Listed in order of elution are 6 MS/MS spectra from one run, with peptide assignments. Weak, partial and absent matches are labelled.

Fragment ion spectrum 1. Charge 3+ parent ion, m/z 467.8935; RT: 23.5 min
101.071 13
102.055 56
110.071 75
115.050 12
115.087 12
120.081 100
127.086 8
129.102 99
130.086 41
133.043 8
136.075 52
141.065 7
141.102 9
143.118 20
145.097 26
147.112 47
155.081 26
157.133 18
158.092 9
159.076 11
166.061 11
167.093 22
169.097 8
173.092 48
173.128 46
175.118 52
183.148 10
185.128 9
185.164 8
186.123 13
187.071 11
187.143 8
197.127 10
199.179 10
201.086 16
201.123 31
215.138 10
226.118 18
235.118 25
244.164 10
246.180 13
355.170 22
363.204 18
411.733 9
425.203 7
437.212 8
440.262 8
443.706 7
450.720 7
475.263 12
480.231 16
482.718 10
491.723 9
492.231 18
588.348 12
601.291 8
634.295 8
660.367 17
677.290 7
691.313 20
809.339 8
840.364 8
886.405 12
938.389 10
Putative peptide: AEEIH(+57.02)EENFVK
Confidence: unlikely
Could also be: AEEIHEE(+57.02)NFVK (unlikely); AEEIHE(+57.02)ENFVK (unlikely)
The fragments leave the site open.
Observed mass: 1400.659 Da
What each peak is, taking the likeliest candidate: [(147.112, "y1"), (246.180, "y2"), (197.127, "y3++"), (480.231, "y7++"), (601.291, "y9++"), (201.086, "b2"), (129.102, "y1-H2O"), (130.086, "y1-NH3"), (425.203, "b4-H2O"), (173.092, "a2"), (437.212, "EIH(+57.02) internal"), (102.055, "immonium E"), (110.071, "immonium H"), (120.081, "immonium F")]

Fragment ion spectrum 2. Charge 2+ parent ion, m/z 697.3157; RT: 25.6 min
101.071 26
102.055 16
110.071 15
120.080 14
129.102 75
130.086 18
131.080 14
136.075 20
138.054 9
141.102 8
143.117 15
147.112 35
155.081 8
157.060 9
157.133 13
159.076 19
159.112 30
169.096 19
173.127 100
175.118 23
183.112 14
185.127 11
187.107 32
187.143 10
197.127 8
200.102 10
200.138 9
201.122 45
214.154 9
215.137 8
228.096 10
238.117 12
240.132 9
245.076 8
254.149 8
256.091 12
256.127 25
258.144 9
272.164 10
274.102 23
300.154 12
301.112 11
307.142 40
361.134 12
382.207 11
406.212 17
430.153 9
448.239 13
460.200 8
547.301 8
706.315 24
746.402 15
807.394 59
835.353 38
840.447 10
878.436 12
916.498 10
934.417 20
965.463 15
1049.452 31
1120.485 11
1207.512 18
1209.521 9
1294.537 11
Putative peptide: VSSADVED(+57.02)QVC(+57.02)K
Confidence: likely
Could also be: -
Observed mass: 1392.617 Da
What each peak is: [(147.112, "y1"), (307.142, "y2"), (406.212, "y3"), (706.315, "y5"), (835.353, "y6"), (934.417, "y7"), (1049.452, "y8"), (1120.485, "y9"), (1207.512, "y10"), (1294.537, "y11"), (187.107, "b2"), (460.200, "b5"), (129.102, "y1-H2O"), (130.086, "y1-NH3"), (169.096, "b2-H2O"), (256.127, "b3-H2O"), (159.112, "a2"), (256.091, "SAD-H2O internal"), (274.102, "SAD internal"), (361.134, "SSAD internal"), (430.153, "ED(+57.02)Q internal"), (101.071, "immonium Q"), (102.055, "immonium E")]

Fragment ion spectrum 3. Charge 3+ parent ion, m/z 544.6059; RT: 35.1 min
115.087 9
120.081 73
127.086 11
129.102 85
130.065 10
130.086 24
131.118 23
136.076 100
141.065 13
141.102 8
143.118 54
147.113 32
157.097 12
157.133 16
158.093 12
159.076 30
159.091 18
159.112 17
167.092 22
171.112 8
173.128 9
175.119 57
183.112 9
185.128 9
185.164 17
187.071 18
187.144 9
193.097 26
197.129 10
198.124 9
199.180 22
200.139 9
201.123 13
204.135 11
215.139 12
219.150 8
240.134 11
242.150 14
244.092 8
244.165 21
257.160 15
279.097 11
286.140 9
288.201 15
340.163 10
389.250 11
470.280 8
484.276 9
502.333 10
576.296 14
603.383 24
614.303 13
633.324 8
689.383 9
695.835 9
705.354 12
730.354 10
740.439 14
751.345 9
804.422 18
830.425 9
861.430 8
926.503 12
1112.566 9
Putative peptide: IQYDADE(+57.02)HTLTIR
Confidence: likely
Could also be: IQYDAD(+57.02)EHTLTIR (unlikely)
The fragments leave the site open.
Observed mass: 1630.796 Da
What each peak is, taking the likeliest candidate: [(175.119, "y1"), (288.201, "y2"), (389.250, "y3"), (502.333, "y4"), (603.383, "y5"), (740.439, "y6"), (926.503, "y7"), (1112.566, "y9"), (614.303, "y10++"), (695.835, "y11++"), (242.150, "b2"), (158.093, "y1-NH3"), (751.345, "y12-NH3++"), (136.076, "immonium Y")]

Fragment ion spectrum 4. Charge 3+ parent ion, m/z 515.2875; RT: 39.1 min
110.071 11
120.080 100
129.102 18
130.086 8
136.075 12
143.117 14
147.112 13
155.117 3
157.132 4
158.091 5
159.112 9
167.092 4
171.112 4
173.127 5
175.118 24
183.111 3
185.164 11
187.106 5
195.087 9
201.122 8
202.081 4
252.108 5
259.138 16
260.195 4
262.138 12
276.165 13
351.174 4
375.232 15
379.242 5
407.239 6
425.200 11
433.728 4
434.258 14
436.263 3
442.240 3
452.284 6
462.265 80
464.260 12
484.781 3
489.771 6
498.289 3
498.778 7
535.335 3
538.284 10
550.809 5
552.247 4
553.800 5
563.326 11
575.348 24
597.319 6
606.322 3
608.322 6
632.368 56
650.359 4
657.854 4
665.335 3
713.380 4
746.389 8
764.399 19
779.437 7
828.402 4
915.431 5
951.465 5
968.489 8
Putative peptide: VLGHGVSNFGLSVTR picked at isotope +1
Confidence: confident
Could also be: -
Theoretical neutral mass: 1541.8314 Da; Backbone bonds with an ion: 11 of 14; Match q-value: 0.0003; From protein: Acyl-coenzyme A dehydrogenase (PHATRDRAFT_11014, B7FTR6); Observed mass: 1542.841 Da (M+1 peak)
What each peak is: [(175.118, "y1"), (276.165, "y2"), (375.232, "y3"), (462.265, "y4"), (575.348, "y5"), (632.368, "y6"), (779.437, "y7"), (407.239, "b4"), (464.260, "b5"), (563.326, "b6"), (650.359, "b7"), (764.399, "b8"), (968.489, "b10"), (158.091, "y1-NH3"), (259.138, "y2-NH3"), (713.380, "y14-H2O++"), (746.389, "b8-H2O"), (951.465, "b10-NH3"), (185.164, "a2"), (379.242, "a4"), (436.263, "a5"), (535.335, "a6"), (143.117, "LG-CO internal"), (159.112, "VS-CO internal"), (167.092, "GH-CO internal"), (171.112, "LG internal"), (173.127, "LS-CO internal"), (183.111, "LS-H2O internal"), (187.106, "VS internal"), (195.087, "GH internal"), (201.122, "LS internal"), (202.081, "SN internal"), (252.108, "GHG internal"), (351.174, "GHGV internal"), (110.071, "immonium H"), (120.080, "immonium F")]

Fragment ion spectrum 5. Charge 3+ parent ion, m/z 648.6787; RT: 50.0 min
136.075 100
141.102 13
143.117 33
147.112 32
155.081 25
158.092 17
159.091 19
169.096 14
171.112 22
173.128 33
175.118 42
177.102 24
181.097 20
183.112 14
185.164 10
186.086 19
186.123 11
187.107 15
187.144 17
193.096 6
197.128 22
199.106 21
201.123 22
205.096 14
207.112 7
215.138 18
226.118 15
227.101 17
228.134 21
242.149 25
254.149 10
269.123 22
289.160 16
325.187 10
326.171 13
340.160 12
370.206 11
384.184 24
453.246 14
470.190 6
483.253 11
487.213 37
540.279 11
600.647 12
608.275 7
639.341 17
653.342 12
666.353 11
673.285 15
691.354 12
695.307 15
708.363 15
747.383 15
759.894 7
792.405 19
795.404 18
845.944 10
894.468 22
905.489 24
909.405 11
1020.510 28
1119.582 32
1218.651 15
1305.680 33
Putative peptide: (+57.02)-VPTANVSVVDLTC(+57.02)RLDK
Confidence: probable
Could also be: -
Theoretical neutral mass: 1943.0146 Da; Backbone bonds with an ion: 13 of 16; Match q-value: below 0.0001; From protein: Glyceraldehyde-3-phosphate dehydrogenase (GapC4, Q2TSX2); Observed mass: 1943.014 Da
What each peak is: [(147.112, "y1"), (691.354, "y5"), (792.405, "y6"), (905.489, "y7"), (453.246, "y7++"), (1020.510, "y8"), (1119.582, "y9"), (1218.651, "y10"), (1305.680, "y11"), (653.342, "y11++"), (759.894, "y13++"), (795.404, "y14++"), (845.944, "y15++"), (894.468, "y16++"), (254.149, "b2"), (540.279, "b5"), (639.341, "b6"), (708.363, "b7-H2O"), (384.184, "PTAN internal"), (483.253, "PTANV internal")]

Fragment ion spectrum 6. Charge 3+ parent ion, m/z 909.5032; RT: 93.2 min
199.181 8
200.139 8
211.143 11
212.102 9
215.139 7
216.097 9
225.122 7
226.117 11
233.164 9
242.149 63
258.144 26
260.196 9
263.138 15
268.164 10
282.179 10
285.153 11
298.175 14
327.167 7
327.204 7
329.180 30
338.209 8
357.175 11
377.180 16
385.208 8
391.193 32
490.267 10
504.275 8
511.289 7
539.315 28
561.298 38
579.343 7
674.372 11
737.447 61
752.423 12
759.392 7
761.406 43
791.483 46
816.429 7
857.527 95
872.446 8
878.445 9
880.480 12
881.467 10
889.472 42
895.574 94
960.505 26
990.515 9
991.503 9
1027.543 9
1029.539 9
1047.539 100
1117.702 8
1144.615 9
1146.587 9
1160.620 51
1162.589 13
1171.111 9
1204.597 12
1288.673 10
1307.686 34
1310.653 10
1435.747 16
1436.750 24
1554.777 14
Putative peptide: LQSPIPIASAALQQFISAQSLGLSER picked at isotope +1
Confidence: confident
Could also be: -
Theoretical neutral mass: 2724.4810 Da; Backbone bonds with an ion: 13 of 25; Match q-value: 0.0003; From protein: 3-hydroxyisobutyrate dehydrogenase (PTTT1_LOCUS53018, A0A8J9T7E0); Observed mass: 2725.488 Da (M+1 peak)
What each peak is: [(391.193, "y3"), (504.275, "y4"), (561.298, "y5"), (761.406, "y7"), (889.472, "y8"), (960.505, "y9"), (1047.539, "y10"), (1160.620, "y11"), (1307.686, "y12"), (1435.747, "y13"), (242.149, "b2"), (329.180, "b3"), (539.315, "b5"), (872.446, "y8-NH3"), (225.122, "b2-NH3"), (211.143, "PI internal"), (216.097, "QS internal"), (258.144, "SLG internal"), (282.179, "PIA internal"), (298.175, "SPI internal"), (579.343, "PIPIAS internal"), (1436.750, "y13 M+1")]

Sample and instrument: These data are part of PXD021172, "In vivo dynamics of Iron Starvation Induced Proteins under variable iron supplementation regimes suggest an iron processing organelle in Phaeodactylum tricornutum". Sampled organism(s): Phaeodactylum tricornutum. Sample details: material: cells. Cleavage enzyme: trypsin. The mass spectrometer was Q Exactive Plus.